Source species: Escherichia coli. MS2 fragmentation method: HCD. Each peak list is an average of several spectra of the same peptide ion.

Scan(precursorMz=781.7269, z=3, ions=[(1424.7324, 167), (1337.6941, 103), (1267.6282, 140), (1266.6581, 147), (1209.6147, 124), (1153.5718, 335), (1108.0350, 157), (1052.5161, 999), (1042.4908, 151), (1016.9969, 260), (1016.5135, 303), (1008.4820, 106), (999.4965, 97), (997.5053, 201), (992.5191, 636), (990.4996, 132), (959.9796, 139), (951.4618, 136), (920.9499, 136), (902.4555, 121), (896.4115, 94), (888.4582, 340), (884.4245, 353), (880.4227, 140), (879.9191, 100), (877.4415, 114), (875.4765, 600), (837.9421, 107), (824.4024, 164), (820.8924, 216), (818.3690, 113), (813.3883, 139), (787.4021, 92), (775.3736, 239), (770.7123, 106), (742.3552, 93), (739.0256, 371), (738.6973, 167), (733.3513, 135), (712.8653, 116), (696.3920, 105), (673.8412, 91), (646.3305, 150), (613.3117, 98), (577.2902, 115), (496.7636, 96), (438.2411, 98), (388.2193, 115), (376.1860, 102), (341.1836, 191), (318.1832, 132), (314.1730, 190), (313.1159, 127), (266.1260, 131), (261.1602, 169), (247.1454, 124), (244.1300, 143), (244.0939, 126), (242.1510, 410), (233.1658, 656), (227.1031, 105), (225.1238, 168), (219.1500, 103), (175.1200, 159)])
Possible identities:
* VFALHQPDAVMHLAAESHVDR: confident
Mods: none | Formula: C103H159N31O30S | Theoretical neutral mass: 2342.1590 Da | Share of listed intensity explained: 18% | Cleavages seen: 10 of 20
Labelled peaks: 884.42 = y8; 997.51 = y9; 824.40 = y15++; 175.12 = y1; 880.42 = y16-NH3++ isotope; 813.39 = y7; 318.18 = b3; 1209.61 = b11; 247.15 = b2; 388.22 = b7-H2O++; 696.39 = b6; 219.15 = a2; 879.92 = y16-NH3++; 613.31 = y5; 742.36 = y6; 673.84 = b12++